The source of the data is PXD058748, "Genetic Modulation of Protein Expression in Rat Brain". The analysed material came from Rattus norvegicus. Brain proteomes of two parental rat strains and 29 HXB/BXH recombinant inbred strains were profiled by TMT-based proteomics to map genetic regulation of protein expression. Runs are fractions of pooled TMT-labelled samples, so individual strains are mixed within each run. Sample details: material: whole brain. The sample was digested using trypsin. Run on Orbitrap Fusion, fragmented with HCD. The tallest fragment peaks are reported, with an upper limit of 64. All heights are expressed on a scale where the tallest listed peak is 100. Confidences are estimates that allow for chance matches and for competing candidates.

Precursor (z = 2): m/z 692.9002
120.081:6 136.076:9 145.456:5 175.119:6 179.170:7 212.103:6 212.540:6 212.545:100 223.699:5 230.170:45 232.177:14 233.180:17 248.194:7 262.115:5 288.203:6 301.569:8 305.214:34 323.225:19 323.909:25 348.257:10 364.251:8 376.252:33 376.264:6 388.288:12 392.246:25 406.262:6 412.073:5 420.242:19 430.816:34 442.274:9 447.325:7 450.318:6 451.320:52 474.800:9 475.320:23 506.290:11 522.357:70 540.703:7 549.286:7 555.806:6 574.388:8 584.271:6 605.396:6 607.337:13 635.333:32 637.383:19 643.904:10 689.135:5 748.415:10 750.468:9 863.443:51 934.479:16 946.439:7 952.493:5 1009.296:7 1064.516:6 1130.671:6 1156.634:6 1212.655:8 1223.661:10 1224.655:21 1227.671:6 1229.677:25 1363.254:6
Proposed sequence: (+304.21)-SNELDAK(+304.21) - 0.98
Modified residues: a TMTpro tag on the N-terminus and a TMTpro tag on K7
Monoisotopic mass: 1383.7855 Da
Precursor error: +0.3 ppm
Matched intensity: 35%
Bonds covered: 6 of 6
Precursor neutral mass: 1383.786 Da
Residues whose order the peaks leave open: none
Peak labels:
120.081 6 unassigned
136.076 9 unassigned
145.456 5 unassigned
175.119 6 unassigned
179.170 7 unassigned
212.103 6 unassigned
212.540 6 unassigned
212.545 100 unassigned
223.699 5 unassigned
230.170 45 unassigned
232.177 14 unassigned
233.180 17 unassigned
248.194 7 unassigned
262.115 5 unassigned
288.203 6 unassigned
301.569 8 unassigned
305.214 34 tag ion
323.225 19 unassigned
323.909 25 unassigned
348.257 10 unassigned
364.251 8 a1
376.252 33 unassigned
376.264 6 unassigned
388.288 12 unassigned
392.246 25 b1
406.262 6 unassigned
412.073 5 unassigned
420.242 19 unassigned
430.816 34 unassigned
442.274 9 unassigned
447.325 7 unassigned
450.318 6 unassigned
451.320 52 y1
474.800 9 unassigned
475.320 23 unassigned
506.290 11 b2
522.357 70 y2
540.703 7 unassigned
549.286 7 unassigned
555.806 6 unassigned
574.388 8 unassigned
584.271 6 unassigned
605.396 6 unassigned
607.337 13 a3
635.333 32 b3
637.383 19 y3
643.904 10 unassigned
689.135 5 unassigned
748.415 10 b4
750.468 9 y4
863.443 51 b5
934.479 16 b6
946.439 7 unassigned
952.493 5 unassigned
1009.296 7 unassigned
1064.516 6 unassigned
1130.671 6 unassigned
1156.634 6 unassigned
1212.655 8 unassigned
1223.661 10 unassigned
1224.655 21 unassigned
1227.671 6 unassigned
1229.677 25 unassigned
1363.254 6 unassigned